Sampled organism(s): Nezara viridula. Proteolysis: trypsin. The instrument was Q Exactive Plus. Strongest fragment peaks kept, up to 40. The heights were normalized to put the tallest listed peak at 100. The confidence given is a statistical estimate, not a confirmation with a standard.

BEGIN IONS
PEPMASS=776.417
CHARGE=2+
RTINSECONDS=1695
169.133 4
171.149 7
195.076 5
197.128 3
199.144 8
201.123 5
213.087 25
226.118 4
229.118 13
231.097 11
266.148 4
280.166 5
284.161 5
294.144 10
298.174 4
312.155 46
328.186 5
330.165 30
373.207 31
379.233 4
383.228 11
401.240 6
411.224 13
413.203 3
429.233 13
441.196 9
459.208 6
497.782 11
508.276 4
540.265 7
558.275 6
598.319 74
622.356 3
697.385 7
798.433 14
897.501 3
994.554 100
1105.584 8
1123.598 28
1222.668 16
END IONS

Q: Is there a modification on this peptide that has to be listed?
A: No, there is none to report.

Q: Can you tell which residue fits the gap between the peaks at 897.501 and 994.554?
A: A residue mass of 97.053, that of proline (P), matches the observed gap of 97.053.

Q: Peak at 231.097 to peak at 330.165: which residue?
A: The difference is 99.068, which corresponds to valine (V), residue mass 99.068.

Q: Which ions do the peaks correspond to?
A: [(169.133, "int PV-CO"), (171.149, "int VV-CO"), (197.128, "int PV"), (199.144, "int VV"), (201.123, "int TV"), (213.087, "b(2)-H2O"), (226.118, "int PQ"), (229.118, "int VE"), (231.097, "b(2)"), (280.166, "int PVT-H2O"), (298.174, "int PVT"), (312.155, "b(3)-H2O"), (328.186, "int VVE"), (330.165, "b(3)"), (373.207, "y(3)"), (401.240, "a(4)"), (411.224, "b(4)-H2O"), (429.233, "b(4)"), (497.782, "y(9)²⁺"), (540.265, "b(5)-H2O"), (558.275, "b(5)"), (598.319, "y(5)"), (622.356, "int PVTVPQ"), (697.385, "y(6)"), (798.433, "y(7)"), (897.501, "y(8)"), (994.554, "y(9)"), (1105.584, "y(10)-H2O"), (1123.598, "y(10)"), (1222.668, "y(11)")]

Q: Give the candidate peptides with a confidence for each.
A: {"ETVVEPVTVPQPEK": "confident, 99%"}

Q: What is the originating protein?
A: Uncharacterized protein (NEZAVI_LOCUS7924, A0A9P0MPK7), residues 280 to 293.